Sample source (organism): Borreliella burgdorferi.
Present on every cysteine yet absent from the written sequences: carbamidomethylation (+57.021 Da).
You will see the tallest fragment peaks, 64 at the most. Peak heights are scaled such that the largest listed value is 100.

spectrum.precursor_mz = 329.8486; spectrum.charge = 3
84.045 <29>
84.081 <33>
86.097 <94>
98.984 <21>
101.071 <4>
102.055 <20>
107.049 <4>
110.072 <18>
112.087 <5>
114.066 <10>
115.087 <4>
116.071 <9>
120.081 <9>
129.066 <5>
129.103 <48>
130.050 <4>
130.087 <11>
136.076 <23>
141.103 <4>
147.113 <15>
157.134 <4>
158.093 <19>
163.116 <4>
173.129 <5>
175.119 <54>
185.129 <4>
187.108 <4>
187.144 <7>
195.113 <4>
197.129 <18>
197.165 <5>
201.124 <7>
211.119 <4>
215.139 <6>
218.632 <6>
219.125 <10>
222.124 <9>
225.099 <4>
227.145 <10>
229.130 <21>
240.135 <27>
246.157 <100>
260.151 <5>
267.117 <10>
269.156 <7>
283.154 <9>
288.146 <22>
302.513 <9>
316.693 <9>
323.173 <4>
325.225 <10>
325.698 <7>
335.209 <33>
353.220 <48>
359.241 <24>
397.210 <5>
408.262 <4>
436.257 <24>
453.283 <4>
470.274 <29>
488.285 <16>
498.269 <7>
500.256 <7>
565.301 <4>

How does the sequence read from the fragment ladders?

The neutral mass of the precursor (m/z 329.8486, 3+) is 986.524 Da.

y series, read from the C-terminus, starting from water plus a proton (19.018):
y1 175.119: +156.101 = R
y2 246.157: +71.038 = A
y3 359.241: +113.084 = L/I
y4 488.285: +129.044 = E
From the last y ion to the whole peptide (MH+): 499.25 = a gap of unknown composition

Starting from a proton (1.007), the b series reads from the N-terminus:
b ion 240.135: +239.128 = a gap of unknown composition
b ion 353.220: +113.085 = L/I
b ion 500.256: +147.036 = M(+15.99)

The steps fix <239.128>LM(+15.99)ELAR, where a mass stands for residues that they leave open. I and L are not distinguished.

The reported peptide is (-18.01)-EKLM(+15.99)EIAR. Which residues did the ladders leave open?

The gap of 239.128 is (-18.01)-EK, calculated 239.127.
Whole peptide: calculated 986.522 Da, measured 986.524.

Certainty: near certain, 99%
What each peak is:
  175.119 y1
  246.157 y2
  359.241 y3
  488.285 y4
  240.135 b2
  353.220 b3
  500.256 b4
  158.093 y1-NH3
  229.130 y2-NH3
  470.274 y4-H2O
  222.124 b2-H2O
  335.209 b3-H2O
  436.257 b4-CH4SO
  565.301 b5-CH4SO
  84.045 a1
  325.225 a3
  157.134 internal IA-CO
  185.129 internal IA
  84.081 immonium K-NH3
  86.097 immonium L/I
  102.055 immonium E
  112.087 immonium R-NH3